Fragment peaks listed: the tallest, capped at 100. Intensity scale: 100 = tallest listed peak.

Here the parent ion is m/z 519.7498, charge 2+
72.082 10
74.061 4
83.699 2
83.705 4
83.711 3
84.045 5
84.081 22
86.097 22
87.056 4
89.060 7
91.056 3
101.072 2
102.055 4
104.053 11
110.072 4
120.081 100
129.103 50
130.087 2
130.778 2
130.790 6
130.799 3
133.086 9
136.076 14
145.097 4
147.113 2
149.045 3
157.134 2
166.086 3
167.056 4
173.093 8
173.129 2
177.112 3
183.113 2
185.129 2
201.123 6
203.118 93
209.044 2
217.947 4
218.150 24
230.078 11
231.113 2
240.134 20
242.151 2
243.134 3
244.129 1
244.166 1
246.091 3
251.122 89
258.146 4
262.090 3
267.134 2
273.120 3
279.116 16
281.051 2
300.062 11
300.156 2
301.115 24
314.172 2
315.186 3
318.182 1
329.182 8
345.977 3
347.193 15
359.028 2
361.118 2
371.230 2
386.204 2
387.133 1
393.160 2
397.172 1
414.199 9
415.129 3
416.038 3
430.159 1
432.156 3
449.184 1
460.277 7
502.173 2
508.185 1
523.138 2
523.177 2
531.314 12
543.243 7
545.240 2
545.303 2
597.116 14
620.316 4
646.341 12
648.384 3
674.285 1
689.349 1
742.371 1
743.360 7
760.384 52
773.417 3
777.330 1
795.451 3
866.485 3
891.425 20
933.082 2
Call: FMNDAIEKA
Posterior probability: 99%
Formula: C45H71N11O15S
Precursor mass error: -0.1 ppm
Matched intensity: 59%
Cleavages seen: 7 of 8
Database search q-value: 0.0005
From protein: U4/U6 small nuclear ribonucleoprotein Prp3 (PRPF3, O43395)
Residues: 195-203
Organism: Homo sapiens
Measured neutral mass: 1037.485 Da
Annotated peaks:
* 218.150 = y2 +KA
* 347.193 = y3 +E
* 460.277 = y4 +I
* 531.314 = y5 +A
* 646.341 = y6 +D
* 760.384 = y7 +N
* 891.425 = y8 +M
* 279.116 = b2 +FM
* 393.160 = b3 +N
* 508.185 = b4 +D
* 201.123 = y2-NH3
* 329.182 = y3-H2O
* 742.371 = y7-H2O
* 743.360 = y7-NH3
* 251.122 = a2
* 157.134 = internal AI-CO
* 185.129 = internal AI
* 230.078 = internal ND
* 240.134 = internal EK-H2O
* 243.134 = internal IE
* 246.091 = internal MN
* 258.146 = internal EK
* 300.156 = internal DAI
* 301.115 = internal NDA
* 314.172 = internal AIE
* 361.118 = internal MND
* 371.230 = internal IEK
* 414.199 = internal NDAI
* 432.156 = internal MNDA
* 84.045 = imm E-H2O
* 84.081 = imm K-NH3
* 86.097 = imm L/I
* 87.056 = imm N
* 102.055 = imm E
* 104.053 = imm M
* 120.081 = imm F

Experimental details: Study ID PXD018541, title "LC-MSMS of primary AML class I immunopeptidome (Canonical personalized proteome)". Sample source (organism): Homo sapiens. Experimental condition: material: leukemic blasts; clinical group: acute myeloid leukemia; extract: MHC class I peptides. Protease digestion: not performed. Acquisition instrument: Q Exactive HF.